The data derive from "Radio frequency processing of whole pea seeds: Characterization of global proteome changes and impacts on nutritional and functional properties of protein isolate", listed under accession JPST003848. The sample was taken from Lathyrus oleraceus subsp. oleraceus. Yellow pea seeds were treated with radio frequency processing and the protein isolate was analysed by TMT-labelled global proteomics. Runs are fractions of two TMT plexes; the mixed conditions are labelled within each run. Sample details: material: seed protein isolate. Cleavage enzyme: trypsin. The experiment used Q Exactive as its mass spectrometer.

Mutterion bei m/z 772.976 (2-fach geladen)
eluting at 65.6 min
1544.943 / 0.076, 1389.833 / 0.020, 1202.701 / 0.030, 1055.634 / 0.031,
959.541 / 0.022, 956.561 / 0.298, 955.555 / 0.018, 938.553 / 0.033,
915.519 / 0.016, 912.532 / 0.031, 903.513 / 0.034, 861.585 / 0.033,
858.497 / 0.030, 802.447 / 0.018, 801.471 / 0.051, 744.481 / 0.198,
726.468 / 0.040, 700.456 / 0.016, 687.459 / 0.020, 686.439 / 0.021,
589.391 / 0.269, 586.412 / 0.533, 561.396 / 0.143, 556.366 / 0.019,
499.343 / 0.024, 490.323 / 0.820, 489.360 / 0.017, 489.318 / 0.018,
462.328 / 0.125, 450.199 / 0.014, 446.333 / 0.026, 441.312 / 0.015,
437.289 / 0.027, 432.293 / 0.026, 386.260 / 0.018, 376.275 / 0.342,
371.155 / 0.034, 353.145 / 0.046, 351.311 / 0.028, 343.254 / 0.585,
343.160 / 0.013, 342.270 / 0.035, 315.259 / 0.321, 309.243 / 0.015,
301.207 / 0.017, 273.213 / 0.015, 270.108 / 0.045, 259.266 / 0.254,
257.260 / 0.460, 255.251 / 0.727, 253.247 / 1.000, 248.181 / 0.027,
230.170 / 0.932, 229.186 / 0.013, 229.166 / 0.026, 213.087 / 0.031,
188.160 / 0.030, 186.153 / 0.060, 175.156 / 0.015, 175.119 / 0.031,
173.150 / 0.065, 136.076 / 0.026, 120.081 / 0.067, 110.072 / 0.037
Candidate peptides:
- [TMT6plex]-IFVPDGTPLK[TMT6plex]	0.99
PTMs: a TMT 6/10/11-plex tag on the N-terminus and a TMT 6/10/11-plex tag on K10
Measured neutral mass: 1543.937 Da
Annotated peaks: 120.081: immonium F, 213.087: PD internal, 230.170: intact tag, 270.108: PDG internal, 315.259: a1, 343.254: b1, 371.155: PDGT internal, 376.275: y1, 462.328: a2, 489.360: y2, 490.323: b2, 561.396: a3, 586.412: y3, 589.391: b3, 686.439: b4, 687.459: y4, 726.468: y5-18, 744.481: y5, 801.471: b5, 858.497: b6, 938.553: y7-18, 956.561: y7, 959.541: b7, 1055.634: y8, 1202.701: y9, 1544.943: precursor